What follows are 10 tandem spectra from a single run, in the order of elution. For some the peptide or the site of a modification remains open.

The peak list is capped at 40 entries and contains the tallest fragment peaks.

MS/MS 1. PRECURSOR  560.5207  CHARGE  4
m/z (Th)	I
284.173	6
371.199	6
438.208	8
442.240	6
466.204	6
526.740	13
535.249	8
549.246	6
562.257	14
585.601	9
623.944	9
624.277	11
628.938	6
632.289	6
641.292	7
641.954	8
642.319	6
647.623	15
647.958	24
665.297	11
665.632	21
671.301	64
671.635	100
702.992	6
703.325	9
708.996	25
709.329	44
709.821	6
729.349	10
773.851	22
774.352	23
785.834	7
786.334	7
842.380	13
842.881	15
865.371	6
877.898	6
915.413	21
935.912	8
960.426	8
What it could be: unknown

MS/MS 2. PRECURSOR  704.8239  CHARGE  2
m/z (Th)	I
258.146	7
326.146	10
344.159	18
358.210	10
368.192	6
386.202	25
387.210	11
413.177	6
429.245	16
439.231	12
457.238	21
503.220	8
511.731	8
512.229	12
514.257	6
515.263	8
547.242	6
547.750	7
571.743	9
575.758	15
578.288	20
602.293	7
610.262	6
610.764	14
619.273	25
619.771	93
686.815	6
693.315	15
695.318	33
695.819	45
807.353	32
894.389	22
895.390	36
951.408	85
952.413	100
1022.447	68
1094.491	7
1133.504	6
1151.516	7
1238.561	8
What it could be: {"GLSGAAGSNDGGTSTR picked at isotope +1": 0.90}
Peak identities: 578.288 (y6), 693.315 (y7), 807.353 (y8), 894.389 (y9), 951.408 (y10), 1022.447 (y11), 511.731 (y11++), 547.242 (y12++), 575.758 (y13++), 619.273 (y14++), 258.146 (b3), 386.202 (b5), 457.238 (b6), 514.257 (b7), 503.220 (y11-NH3++), 610.262 (y14-H2O++), 610.764 (y14-NH3++), 368.192 (b5-H2O), 439.231 (b6-H2O), 358.210 (a5), 429.245 (a6), 695.318 (precursor-H2O++), 695.819 (precursor-NH3++), 512.229 (y11++ iso1), 515.263 (b7 iso1), 619.771 (y14++ iso1), 895.390 (y9 iso1), 952.413 (y10 iso1)

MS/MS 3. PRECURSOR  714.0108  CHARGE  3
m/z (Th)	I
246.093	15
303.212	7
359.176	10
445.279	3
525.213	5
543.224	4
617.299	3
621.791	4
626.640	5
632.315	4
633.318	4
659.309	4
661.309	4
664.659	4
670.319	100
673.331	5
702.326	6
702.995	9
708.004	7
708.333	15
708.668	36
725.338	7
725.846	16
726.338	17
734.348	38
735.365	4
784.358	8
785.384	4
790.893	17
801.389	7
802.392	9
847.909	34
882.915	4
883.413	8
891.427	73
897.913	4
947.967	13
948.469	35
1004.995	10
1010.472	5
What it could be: no peptide assigned

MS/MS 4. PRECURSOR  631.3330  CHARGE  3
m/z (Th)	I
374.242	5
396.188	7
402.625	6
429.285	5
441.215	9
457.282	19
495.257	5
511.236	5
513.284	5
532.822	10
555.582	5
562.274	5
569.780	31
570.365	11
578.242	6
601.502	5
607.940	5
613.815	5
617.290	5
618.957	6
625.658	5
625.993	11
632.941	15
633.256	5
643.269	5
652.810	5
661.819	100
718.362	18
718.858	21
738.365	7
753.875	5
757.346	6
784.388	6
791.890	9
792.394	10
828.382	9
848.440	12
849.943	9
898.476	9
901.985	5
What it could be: no confident match

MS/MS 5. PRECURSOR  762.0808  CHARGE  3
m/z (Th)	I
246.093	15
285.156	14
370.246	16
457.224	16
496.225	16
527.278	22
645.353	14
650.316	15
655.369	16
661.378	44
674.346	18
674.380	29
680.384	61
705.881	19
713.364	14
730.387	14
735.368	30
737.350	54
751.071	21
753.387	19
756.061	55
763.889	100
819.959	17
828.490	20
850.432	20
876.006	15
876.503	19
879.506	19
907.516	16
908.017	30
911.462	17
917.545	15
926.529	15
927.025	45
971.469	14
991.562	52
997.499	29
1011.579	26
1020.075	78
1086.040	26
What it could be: no peptide assigned

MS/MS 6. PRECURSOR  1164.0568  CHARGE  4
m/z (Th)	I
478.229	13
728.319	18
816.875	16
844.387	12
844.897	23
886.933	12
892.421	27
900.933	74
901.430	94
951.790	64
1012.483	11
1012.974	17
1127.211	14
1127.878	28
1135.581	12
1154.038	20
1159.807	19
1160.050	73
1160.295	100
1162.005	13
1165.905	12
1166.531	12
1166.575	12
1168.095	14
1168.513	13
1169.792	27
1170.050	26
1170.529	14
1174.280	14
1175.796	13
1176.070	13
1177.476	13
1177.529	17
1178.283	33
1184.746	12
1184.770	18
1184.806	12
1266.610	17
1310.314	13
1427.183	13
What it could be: not identified

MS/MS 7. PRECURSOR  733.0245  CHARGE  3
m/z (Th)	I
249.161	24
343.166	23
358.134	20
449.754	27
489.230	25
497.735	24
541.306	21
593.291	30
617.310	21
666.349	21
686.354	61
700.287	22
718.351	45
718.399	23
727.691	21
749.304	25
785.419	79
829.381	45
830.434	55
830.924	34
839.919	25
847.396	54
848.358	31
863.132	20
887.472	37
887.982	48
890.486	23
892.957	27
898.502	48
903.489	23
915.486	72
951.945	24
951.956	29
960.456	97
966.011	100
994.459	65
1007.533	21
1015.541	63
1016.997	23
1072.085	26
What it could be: no peptide assigned

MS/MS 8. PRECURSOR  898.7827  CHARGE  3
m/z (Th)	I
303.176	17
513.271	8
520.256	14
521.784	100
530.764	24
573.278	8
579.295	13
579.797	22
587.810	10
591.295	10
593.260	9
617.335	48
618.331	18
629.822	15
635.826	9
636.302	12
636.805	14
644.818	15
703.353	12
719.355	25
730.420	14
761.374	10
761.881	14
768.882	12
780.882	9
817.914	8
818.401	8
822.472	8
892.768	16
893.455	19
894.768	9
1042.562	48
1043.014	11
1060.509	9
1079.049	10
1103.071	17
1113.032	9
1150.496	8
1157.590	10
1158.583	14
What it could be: no reliable match
Several fragments fit a peptide of similar m/z: FMLQAGANNLLDFTDPSQISNLAGR (3+), giving 303.176 (y3), 520.256 (b4), 591.295 (b5), 617.335 (y6), 719.355 (b7), 730.420 (y7), 1042.562 (y10), 1157.590 (y11)

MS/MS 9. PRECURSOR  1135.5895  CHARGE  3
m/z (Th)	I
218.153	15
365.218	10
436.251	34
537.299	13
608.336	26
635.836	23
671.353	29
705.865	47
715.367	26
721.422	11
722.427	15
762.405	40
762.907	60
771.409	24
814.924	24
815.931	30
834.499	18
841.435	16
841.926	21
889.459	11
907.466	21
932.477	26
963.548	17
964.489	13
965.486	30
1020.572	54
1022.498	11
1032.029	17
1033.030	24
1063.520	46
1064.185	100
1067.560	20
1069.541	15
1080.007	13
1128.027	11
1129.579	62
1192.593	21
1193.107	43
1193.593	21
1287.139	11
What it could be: unassigned
Several fragments fit a peptide of similar m/z: VVGSDSDKIQQIASISANNDEVIGELIATAFAK (3+), giving 365.218 (y3), 608.336 (y6), 721.422 (y7), 963.548 (y9), 1020.572 (y10)

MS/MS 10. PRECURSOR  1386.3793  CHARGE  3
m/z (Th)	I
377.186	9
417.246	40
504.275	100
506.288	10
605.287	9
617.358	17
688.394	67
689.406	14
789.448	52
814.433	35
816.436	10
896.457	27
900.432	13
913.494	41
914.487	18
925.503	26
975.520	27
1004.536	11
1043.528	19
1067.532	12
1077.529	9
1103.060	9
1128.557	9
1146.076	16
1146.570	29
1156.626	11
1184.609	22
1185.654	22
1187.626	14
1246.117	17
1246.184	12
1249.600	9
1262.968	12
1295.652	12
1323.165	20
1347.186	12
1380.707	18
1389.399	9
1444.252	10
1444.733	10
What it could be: no peptide assigned

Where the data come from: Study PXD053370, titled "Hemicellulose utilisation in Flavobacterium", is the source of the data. The sample derives from Flavobacterium sp. F52. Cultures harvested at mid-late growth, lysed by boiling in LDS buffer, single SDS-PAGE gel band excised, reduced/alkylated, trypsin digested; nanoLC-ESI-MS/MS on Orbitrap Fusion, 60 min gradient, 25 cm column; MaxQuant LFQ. Sample conditions: strain: DSM2064 (UW101); material: whole cells; medium: minimal A medium with xyloglucan. Proteins were digested with trypsin. Instrument: Orbitrap Fusion.